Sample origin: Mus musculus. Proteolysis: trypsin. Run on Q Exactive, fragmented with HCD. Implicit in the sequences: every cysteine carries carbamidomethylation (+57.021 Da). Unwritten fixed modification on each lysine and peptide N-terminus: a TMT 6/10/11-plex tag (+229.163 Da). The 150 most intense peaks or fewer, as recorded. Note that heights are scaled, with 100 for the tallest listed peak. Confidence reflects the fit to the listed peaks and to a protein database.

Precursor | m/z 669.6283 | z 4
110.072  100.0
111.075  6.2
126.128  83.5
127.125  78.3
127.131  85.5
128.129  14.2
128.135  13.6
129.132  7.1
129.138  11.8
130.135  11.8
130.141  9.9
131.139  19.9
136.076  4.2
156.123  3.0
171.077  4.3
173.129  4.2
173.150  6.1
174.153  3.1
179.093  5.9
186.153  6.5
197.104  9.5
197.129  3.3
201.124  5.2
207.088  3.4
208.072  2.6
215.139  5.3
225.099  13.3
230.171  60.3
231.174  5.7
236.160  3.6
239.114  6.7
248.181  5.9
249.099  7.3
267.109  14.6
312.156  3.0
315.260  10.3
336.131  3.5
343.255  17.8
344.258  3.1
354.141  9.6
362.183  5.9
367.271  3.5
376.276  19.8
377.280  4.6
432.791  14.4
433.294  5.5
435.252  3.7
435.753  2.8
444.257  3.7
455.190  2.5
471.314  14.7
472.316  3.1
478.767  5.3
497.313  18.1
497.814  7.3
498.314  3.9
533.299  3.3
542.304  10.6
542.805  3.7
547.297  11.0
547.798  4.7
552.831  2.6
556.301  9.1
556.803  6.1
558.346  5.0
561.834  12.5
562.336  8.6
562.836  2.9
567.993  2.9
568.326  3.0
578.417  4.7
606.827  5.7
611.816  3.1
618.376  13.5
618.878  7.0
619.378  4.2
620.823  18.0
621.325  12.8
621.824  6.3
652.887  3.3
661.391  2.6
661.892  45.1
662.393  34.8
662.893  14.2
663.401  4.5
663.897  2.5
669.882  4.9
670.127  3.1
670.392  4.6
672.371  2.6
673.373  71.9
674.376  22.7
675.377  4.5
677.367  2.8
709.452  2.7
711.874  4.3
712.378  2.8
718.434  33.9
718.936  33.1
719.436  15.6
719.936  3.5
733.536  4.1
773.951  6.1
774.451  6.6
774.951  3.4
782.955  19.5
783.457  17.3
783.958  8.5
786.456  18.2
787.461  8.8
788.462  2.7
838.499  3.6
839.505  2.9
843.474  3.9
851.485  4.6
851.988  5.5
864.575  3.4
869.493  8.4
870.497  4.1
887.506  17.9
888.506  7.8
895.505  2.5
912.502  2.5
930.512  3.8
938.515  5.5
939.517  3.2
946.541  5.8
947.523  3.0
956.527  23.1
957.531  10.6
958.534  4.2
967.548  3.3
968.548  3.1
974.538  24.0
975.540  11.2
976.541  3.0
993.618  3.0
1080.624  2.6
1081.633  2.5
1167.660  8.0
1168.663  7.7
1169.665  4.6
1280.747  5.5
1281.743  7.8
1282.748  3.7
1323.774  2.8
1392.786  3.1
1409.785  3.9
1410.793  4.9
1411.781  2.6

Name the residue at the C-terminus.
K = lysine.

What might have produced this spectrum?
  IQSDLTSHEISLEEMKK (prob. 99%)

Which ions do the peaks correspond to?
[(110.07, "immonium H"), (111.08, "immonium H M+1"), (126.13, "tag reporter"), (127.13, "tag reporter"), (127.13, "tag reporter"), (128.13, "tag reporter"), (128.14, "tag reporter"), (129.13, "tag reporter"), (129.14, "tag reporter"), (130.14, "tag reporter"), (130.14, "tag reporter"), (131.14, "tag reporter"), (173.13, "int(IS-CO)"), (197.10, "int(SH-CO)"), (197.13, "int(LT-H2O)"), (201.12, "int(IS)"), (207.09, "int(SH-H2O)"), (215.14, "int(LT)"), (225.10, "int(SH)"), (230.17, "intact tag"), (231.17, "intact tag M+1"), (239.11, "int(HE-CO)"), (249.10, "int(HE-H2O)"), (267.11, "int(HE)"), (315.26, "a1"), (336.13, "int(SHE-H2O)"), (343.26, "b1"), (344.26, "b1 M+1"), (354.14, "int(SHE)"), (367.27, "y2++"), (376.28, "y1"), (377.28, "y1 M+1"), (432.79, "y3++"), (433.29, "y3++ M+1"), (455.19, "int(TSHE)"), (471.31, "b2"), (472.32, "b2 M+1"), (497.31, "y4++"), (497.81, "y4++ M+1"), (498.31, "y4++ M+2"), (547.30, "b8-H2O++"), (547.80, "b8-H2O++ M+1"), (552.83, "y5-H2O++"), (556.30, "b8++"), (556.80, "b8++ M+1"), (558.35, "b3"), (561.83, "y5++"), (562.34, "y5++ M+1"), (562.84, "y5++ M+2"), (567.99, "y10+++"), (568.33, "y10+++ M+1"), (611.82, "b9-H2O++"), (618.38, "y6++"), (618.88, "y6++ M+1"), (619.38, "y6++ M+2"), (620.82, "b9++"), (621.33, "b9++ M+1"), (621.82, "b9++ M+2"), (652.89, "y7-H2O++"), (661.89, "y7++"), (662.39, "y7++ M+1"), (662.89, "y7++ M+2"), (663.40, "y7++ M+3"), (673.37, "b4"), (674.38, "b4 M+1"), (675.38, "b4 M+2"), (677.37, "b10++"), (711.87, "b11-H2O++"), (712.38, "b11-H2O++ M+1"), (718.43, "y8++"), (718.94, "y8++ M+1"), (719.44, "y8++ M+2"), (719.94, "y8++ M+3"), (733.54, "y2"), (773.95, "y9-H2O++"), (774.45, "y9-H2O++ M+1"), (774.95, "y9-H2O++ M+2"), (782.96, "y9++"), (783.46, "y9++ M+1"), (783.96, "y9++ M+2"), (786.46, "b5"), (787.46, "b5 M+1"), (788.46, "b5 M+2"), (851.49, "y10++"), (851.99, "y10++ M+1"), (864.58, "y3"), (869.49, "b6-H2O"), (870.50, "b6-H2O M+1"), (887.51, "b6"), (888.51, "b6 M+1"), (946.54, "a7"), (956.53, "b7-H2O"), (957.53, "b7-H2O M+1"), (958.53, "b7-H2O M+2"), (974.54, "b7"), (975.54, "b7 M+1"), (976.54, "b7 M+2"), (993.62, "y4")]